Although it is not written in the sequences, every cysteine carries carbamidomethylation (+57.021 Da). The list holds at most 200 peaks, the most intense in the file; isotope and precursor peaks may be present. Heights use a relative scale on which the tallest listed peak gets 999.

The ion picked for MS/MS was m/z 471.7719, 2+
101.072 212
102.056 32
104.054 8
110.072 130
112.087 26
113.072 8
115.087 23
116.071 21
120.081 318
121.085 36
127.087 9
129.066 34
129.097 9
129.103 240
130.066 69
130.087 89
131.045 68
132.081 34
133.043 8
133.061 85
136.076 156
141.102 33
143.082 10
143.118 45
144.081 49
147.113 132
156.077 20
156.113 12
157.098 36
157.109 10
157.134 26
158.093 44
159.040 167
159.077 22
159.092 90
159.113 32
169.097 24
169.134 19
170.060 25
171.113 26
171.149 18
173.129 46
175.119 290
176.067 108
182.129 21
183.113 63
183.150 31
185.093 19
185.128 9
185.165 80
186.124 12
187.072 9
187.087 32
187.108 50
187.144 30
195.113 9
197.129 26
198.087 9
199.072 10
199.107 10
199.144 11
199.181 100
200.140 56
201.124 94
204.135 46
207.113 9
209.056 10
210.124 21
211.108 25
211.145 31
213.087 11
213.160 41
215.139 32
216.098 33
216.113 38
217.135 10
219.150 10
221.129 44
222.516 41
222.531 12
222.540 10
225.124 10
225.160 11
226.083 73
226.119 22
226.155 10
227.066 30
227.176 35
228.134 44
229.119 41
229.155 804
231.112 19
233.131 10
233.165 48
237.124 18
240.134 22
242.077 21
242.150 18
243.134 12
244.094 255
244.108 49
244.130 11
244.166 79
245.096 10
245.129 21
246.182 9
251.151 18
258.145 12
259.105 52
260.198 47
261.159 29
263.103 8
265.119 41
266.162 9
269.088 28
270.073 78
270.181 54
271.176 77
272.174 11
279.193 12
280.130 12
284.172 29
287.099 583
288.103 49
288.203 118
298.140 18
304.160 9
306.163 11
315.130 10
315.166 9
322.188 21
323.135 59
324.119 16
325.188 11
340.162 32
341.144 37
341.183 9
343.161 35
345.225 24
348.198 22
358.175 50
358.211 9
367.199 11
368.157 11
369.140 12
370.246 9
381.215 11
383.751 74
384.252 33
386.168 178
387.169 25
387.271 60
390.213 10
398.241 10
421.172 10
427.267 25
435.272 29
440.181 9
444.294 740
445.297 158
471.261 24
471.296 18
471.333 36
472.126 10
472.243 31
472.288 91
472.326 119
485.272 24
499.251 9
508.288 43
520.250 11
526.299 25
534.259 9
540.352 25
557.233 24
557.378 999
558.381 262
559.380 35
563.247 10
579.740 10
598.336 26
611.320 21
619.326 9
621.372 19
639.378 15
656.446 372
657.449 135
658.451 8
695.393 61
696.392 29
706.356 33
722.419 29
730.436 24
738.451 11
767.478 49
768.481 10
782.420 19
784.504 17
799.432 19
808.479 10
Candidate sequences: {"(+43.01)-DQVLGVLR": 0.99}
Calculated mass: 941.5294 Da
Error: -0.2 ppm
Matched intensity: 49%
Cleavages seen: 7 of 7
From protein: Tumor necrosis factor alpha-induced protein 2 (TNFAIP2, Q03169)
Location: 134-141
Precursor neutral mass: 941.529 Da
Peak identities: y1 (175.119); y2 (288.203); y3 (387.271); y4 (444.294); y5 (557.378); y5²⁺ (279.193); y6 (656.446); y7 (784.504); b1 (159.040); b2 (287.099); b3 (386.168); b4 (499.251); y1-H2O (157.109); y1-NH3 (158.093); y2-NH3 (271.176); y3-NH3 (370.246); y4-NH3 (427.267); y5-NH3 (540.352); y7-NH3 (767.478); b2-H2O (269.088); b2-NH3 (270.073); b3-H2O (368.157); b3-NH3 (369.140); a1 (131.045); a2 (259.105); a3 (358.175); a4 (471.261); int GV-CO (129.103); int LG-CO (143.118); int GV (157.098); int LG (171.113); int VL-CO (185.165); int QV-CO (200.140); int VL (213.160); int QV (228.134); int VLG (270.181); int QVLG (398.241); immonium Q (101.072); immonium R-NH3 (112.087); b2 M+1 (288.103); b3 M+1 (387.169); y4 M+1 (445.297); y5 M+1 (558.381); y5 M+2 (559.380); y6 M+1 (657.449); y6 M+2 (658.451); y7-NH3 M+1 (768.481)

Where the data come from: In terms of species, the sample is from Homo sapiens. Sample conditions: material: bladder tissue; method: LC-MS/MS, Q Exactive HF. The protease used was trypsin. The spectra were recorded with HCD fragmentation.